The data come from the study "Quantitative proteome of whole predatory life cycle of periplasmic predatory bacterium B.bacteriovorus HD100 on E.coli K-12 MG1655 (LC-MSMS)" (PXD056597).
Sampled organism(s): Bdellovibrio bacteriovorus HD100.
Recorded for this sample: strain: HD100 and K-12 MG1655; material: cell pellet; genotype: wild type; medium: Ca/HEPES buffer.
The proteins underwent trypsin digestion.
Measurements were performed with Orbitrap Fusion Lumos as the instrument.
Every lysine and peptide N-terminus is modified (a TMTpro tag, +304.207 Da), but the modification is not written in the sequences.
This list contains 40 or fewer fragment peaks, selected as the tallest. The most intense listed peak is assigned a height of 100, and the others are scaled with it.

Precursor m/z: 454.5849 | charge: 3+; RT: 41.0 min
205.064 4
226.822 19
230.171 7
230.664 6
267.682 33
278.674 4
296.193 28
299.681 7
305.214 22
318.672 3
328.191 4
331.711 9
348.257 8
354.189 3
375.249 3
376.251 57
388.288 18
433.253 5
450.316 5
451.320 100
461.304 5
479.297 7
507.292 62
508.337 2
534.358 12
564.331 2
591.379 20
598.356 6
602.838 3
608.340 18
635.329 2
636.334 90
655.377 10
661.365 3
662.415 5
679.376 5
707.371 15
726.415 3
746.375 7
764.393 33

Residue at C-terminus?
K, that is, lysine.

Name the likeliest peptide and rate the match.
AMEAGM[+15.9949]K
P(correct): 0.99

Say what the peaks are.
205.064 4 int(GM[+15.9949])
226.822 19 unknown
230.171 7 unknown
230.664 6 unknown
267.682 33 y(2)-CH4SO 2+
278.674 4 unknown
296.193 28 y(3)-CH4SO 2+
299.681 7 y(2) 2+
305.214 22 whole tag
318.672 3 unknown
328.191 4 y(3) 2+
331.711 9 unknown
348.257 8 a(1)
354.189 3 unknown
375.249 3 unknown
376.251 57 b(1)
388.288 18 unknown
433.253 5 prec-CH4SO 3+
450.316 5 unknown
451.320 100 y(1)
461.304 5 unknown
479.297 7 a(2)
507.292 62 b(2)
508.337 2 unknown
534.358 12 y(2)-CH4SO
564.331 2 unknown
591.379 20 y(3)-CH4SO
598.356 6 y(2)
602.838 3 unknown
608.340 18 a(3)
635.329 2 unknown
636.334 90 b(3)
655.377 10 y(3)
661.365 3 unknown
662.415 5 y(4)-CH4SO
679.376 5 a(4)
707.371 15 b(4)
726.415 3 y(4)
746.375 7 unknown
764.393 33 b(5)

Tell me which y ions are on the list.
y1, y2, y3 and y4.

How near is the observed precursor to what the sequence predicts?
The m/z calculates to 454.5853, so the error is -0.8 ppm.

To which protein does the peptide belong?
Small ribosomal subunit protein uS11 (rpsK, Q6MJ34), residues 75 to 81.